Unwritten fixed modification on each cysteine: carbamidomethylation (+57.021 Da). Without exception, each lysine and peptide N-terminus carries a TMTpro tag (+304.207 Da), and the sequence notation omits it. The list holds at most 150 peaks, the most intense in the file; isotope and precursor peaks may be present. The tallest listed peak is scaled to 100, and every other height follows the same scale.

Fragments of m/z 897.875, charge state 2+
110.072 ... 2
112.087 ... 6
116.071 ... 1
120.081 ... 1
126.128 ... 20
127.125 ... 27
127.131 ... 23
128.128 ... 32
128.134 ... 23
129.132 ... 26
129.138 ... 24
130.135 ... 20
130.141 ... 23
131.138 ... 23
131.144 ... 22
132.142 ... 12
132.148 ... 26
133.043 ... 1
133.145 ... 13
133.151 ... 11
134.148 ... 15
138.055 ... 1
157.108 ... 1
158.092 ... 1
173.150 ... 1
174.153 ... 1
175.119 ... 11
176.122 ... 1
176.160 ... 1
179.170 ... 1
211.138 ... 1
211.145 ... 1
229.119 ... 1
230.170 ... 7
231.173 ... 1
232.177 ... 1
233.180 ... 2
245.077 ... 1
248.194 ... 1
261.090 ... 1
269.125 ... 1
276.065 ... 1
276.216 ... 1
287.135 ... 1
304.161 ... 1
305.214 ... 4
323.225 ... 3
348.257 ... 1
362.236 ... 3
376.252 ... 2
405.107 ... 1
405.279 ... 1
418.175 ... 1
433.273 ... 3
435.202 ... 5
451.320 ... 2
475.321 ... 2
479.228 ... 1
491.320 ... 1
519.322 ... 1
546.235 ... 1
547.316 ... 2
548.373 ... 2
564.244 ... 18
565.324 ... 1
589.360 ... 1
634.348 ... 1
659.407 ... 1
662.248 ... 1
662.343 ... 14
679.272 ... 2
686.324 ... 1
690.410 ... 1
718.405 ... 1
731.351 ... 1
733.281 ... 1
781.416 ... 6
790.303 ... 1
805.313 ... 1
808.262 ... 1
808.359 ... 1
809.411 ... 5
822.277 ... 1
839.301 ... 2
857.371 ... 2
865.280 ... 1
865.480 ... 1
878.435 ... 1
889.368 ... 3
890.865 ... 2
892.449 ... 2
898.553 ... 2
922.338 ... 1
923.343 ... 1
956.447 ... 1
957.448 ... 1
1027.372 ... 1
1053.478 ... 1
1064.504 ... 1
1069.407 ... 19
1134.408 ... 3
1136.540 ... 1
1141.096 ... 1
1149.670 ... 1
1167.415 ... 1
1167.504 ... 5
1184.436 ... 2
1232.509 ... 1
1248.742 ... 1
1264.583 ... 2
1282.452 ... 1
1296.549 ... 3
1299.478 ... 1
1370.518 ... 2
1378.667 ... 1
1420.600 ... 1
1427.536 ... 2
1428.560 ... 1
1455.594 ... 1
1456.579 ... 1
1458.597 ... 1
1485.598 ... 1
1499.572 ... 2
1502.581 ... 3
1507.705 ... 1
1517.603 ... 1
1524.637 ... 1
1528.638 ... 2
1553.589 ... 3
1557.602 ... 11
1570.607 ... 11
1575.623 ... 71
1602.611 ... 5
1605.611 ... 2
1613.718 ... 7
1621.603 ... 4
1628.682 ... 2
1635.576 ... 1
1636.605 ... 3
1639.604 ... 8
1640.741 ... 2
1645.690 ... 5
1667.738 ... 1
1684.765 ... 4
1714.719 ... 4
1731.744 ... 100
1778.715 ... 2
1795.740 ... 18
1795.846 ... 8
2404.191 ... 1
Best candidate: GANDFM[+15.9949]CDEMER, 99%
Formula: C65[13C]7H112N18[15N]2O27S3; Calculated mass: 1793.7343 Da; Matched intensity: 58%; Bonds covered: 11 of 11; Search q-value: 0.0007; From protein: T-complex protein 1 subunit alpha (TCP1, A0A9F2R870); Residues: 381-392; Measured neutral mass: 1793.735 Da; Residues the ladder does not order: none
Peaks accounted for: 175.119 y1, 304.161 y2, 435.202 y3, 564.244 y4, 679.272 y5, 839.301 y6, 362.236 b1, 433.273 b2, 547.316 b3, 662.343 b4, 809.411 b5, 956.447 b6, 157.108 y1-H2O, 158.092 y1-NH3, 287.135 y2-NH3, 418.175 y3-NH3, 546.235 y4-H2O, 662.248 y5-NH3, 822.277 y6-NH3, 922.338 y7-CH4SO, 1069.407 y8-CH4SO, 1184.436 y9-CH4SO, 892.449 b6-CH4SO, 1167.504 b8-CH4SO, 1296.549 b9-CH4SO, 1602.611 b11-H2O, 405.279 a2, 519.322 a3, 634.348 a4, 781.416 a5, 889.368 parent-NH3^2+, 112.087 imm. R-NH3, 120.081 imm. F, 133.043 imm. C(cam), 305.214 intact tag, 126.128 tag reporter, 127.125 tag reporter, 127.131 tag reporter, 128.128 tag reporter, 128.134 tag reporter, 129.132 tag reporter, 129.138 tag reporter, 130.135 tag reporter, 130.141 tag reporter, 131.138 tag reporter, 131.144 tag reporter, 132.142 tag reporter, 132.148 tag reporter, 133.145 tag reporter, 133.151 tag reporter, 134.148 tag reporter, 176.122 y1 isotope, 923.343 y7-CH4SO isotope, 957.448 b6 isotope

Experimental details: Organism(s): Python bivittatus. The sample: material: heart ventricle tissue; mixed: pooled feeding timepoints (TMT multiplex). Proteins were cut into peptides with trypsin. The instrument in this experiment was Q Exactive HF-X. Where isotope peaks gave a fragment's charge, it was converted to its singly charged m/z.